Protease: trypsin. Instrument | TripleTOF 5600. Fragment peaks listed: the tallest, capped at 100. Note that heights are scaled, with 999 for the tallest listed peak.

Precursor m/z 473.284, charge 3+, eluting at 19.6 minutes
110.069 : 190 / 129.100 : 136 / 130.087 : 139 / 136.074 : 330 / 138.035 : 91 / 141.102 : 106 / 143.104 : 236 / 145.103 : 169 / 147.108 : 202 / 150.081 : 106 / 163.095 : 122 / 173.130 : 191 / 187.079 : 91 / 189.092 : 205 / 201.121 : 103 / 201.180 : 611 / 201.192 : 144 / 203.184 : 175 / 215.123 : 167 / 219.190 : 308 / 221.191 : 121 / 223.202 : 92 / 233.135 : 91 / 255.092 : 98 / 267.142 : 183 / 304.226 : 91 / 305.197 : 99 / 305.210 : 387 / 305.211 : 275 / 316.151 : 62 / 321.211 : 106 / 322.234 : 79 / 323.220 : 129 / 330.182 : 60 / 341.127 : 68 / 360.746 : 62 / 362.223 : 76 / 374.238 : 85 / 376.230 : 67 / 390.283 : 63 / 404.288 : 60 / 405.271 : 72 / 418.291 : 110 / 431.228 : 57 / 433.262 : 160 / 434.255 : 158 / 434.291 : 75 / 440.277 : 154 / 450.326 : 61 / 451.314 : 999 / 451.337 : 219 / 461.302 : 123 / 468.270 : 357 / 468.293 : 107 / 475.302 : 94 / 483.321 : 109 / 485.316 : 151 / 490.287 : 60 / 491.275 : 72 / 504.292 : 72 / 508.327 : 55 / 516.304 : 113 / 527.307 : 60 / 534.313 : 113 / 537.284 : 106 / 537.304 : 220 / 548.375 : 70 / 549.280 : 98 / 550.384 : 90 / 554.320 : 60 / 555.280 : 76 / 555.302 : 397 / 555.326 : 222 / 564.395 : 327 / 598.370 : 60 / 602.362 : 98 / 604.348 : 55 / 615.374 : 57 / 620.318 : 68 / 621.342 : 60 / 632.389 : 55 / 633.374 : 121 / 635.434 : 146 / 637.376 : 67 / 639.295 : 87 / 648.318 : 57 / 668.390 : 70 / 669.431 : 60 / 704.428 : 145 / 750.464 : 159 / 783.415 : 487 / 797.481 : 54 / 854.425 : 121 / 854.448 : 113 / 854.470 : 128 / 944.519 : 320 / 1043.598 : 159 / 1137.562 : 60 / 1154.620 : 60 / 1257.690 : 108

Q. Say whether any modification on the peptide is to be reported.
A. Yes, the peptide is modified: an iTRAQ 8-plex tag on the N-terminus and an iTRAQ 8-plex tag on K7.

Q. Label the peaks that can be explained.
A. y1 +K(itraq8) = 451.31, y2 +L = 564.40, y3 +A = 635.43, y4 +D = 750.46, b1 +(itraq8)-Y = 468.27, b2 +S = 555.30, b3 +I = 668.39, b4 +D = 783.42, b5 +A = 854.45, y1-NH3 = 434.29, b2-H2O = 537.30, a1 = 440.28, a2 = 527.31, Imm-Y = 136.07, intact tag = 305.21

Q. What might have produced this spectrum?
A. (itraq8)-YSIDALK(itraq8)
Match confidence: 99%

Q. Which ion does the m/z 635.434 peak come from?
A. m/z: 635.434 | Ion: y3 | Description: the last 3 residues (ALK), charge 1+